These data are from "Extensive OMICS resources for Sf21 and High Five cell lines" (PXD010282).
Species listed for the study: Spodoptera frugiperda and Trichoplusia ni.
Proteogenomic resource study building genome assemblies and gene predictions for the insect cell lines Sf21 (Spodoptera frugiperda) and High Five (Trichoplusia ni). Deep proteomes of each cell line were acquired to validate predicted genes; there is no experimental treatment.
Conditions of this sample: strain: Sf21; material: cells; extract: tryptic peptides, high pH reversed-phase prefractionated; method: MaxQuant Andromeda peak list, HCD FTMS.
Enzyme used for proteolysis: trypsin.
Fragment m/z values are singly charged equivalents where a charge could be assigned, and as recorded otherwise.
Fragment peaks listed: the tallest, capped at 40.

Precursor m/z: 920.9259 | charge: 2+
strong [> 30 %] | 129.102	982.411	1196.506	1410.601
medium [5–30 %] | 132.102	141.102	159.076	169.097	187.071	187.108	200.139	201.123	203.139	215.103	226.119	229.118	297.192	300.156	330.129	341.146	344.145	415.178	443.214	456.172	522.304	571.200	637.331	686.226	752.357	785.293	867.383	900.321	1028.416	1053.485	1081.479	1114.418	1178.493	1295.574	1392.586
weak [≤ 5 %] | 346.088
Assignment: PAKPQDDDDVDVDIDAI
Conf.: high, 99%
Modified residues: none
Chemical formula: C77H121N19O33
Calculated mass: 1839.8374 Da
Share of listed intensity explained: 87%
Backbone bonds with an ion: 13 of 16
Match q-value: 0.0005
Marked peaks:
- 132.102: y1
- 141.102: a2
- 159.076: DA-CO internal
- 169.097: b2
- 187.071: DA internal
- 187.108: DV-CO internal
- 200.139: AK internal
- 201.123: DI-CO internal
- 203.139: y2
- 215.103: DV internal
- 226.119: PQ internal
- 229.118: DI internal
- 297.192: b3
- 300.156: y3-H2O
- 330.129: DDV internal
- 341.146: PQD internal
- 344.145: DID internal
- 346.088: DDD internal
- 443.214: DVDI internal
- 456.172: PQDD internal
- 522.304: b5
- 571.200: PQDDD internal
- 637.331: b6
- 686.226: PQDDDD internal
- 752.357: b7
- 867.383: b8
- 982.411: b9
- 1053.485: a10
- 1081.479: b10
- 1178.493: b11-H2O
- 1196.506: b11
- 1295.574: b12
- 1392.586: b13-H2O
- 1410.601: b13